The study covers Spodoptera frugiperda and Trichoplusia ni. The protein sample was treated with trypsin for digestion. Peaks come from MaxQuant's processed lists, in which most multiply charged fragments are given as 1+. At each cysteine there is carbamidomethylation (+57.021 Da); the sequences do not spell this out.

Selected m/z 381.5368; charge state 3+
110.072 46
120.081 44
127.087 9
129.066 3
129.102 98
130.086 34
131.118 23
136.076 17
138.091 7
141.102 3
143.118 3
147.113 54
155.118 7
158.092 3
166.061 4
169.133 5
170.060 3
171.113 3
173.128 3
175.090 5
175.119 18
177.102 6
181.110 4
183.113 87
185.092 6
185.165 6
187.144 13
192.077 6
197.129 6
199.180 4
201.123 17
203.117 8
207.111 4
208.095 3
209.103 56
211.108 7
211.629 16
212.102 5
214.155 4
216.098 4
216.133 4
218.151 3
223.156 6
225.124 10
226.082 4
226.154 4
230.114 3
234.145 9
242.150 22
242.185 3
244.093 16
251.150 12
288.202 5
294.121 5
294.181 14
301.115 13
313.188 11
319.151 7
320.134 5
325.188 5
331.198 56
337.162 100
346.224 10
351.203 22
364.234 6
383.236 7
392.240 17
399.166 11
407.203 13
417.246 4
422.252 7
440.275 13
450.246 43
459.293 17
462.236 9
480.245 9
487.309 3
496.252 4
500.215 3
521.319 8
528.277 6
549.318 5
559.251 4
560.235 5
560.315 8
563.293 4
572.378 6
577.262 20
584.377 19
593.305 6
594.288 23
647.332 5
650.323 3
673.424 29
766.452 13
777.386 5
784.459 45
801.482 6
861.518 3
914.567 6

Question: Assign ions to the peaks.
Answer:
* 110.072 = immonium H
* 120.081 = immonium F
* 129.102 = y1-H2O
* 130.086 = y1-NH3
* 147.113 = y1
* 181.110 = a2
* 209.103 = b2
* 294.181 = y2
* 301.115 = NEG internal
* 319.151 = b3-H2O
* 320.134 = b3-NH3
* 337.162 = b3
* 351.203 = y3
* 422.252 = a4
* 450.246 = b4
* 462.236 = y4-H2O
* 480.245 = y4
* 521.319 = a5
* 549.318 = b5
* 577.262 = y5-NH3
* 594.288 = y5

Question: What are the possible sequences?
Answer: AHQLVNEGFK
Assignment confidence: near certain
Other contenders: none close

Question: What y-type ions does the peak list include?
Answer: y1, y2, y3, y4 and y5.